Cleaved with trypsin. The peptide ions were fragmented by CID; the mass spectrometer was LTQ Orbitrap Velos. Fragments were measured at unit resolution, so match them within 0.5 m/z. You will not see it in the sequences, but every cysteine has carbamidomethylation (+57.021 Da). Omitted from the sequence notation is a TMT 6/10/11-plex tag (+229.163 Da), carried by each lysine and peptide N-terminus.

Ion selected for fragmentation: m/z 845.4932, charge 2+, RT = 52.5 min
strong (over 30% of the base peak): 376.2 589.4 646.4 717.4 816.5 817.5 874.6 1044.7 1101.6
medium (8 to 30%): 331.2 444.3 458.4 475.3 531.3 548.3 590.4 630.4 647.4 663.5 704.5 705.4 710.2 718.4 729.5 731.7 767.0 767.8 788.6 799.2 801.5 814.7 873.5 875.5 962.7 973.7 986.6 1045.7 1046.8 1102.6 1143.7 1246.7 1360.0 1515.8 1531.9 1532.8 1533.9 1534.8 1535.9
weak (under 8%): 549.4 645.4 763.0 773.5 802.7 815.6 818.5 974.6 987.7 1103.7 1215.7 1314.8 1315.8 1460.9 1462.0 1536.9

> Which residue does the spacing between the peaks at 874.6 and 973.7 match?
Gap: 99.1 | Match: valine (V) | Residue mass: 99.1

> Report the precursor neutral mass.
The m/z less the proton mass (1.00728), all multiplied by 2, is 1688.972 Da.

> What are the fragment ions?
646.4,b4
589.4,y3
1044.7,y8
1101.6,b9
874.6,y6
717.4,b5
816.5,b6
376.2,y1
817.5,y5
647.4,b4 isotope
1045.7,y8 isotope
590.4,y3 isotope
875.5,y6 isotope
1102.6,b9 isotope
873.5,b7
704.5,y4
718.4,b5 isotope
973.7,y7
986.6,b8
531.3,b3
331.2,b1
705.4,y4 isotope
444.3,b2
1246.7,y10
475.3,y2
458.4,y2-17
818.5,y5 isotope
974.6,y7 isotope
1314.8,b11
987.7,b8 isotope
1215.7,b10
1315.8,b11 isotope

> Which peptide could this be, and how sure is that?
TLSDAVGLDNVK
Certainty: 99%
Also possible: none

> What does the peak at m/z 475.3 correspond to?
m/z 475.3 is labelled y2, which refers to the last 2 residues (VK), charge 1+.

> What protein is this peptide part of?
Endoribonuclease L-PSP/chorismate mutase-like domain-containing protein (PECAL_1P03920, A0A8J2WR64), residues 121 to 132.

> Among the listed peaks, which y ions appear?
y1, y2, y3, y4, y5, y6, y7, y8 and y10.

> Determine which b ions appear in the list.
b1, b2, b3, b4, b5, b6, b7, b8, b9, b10 and b11.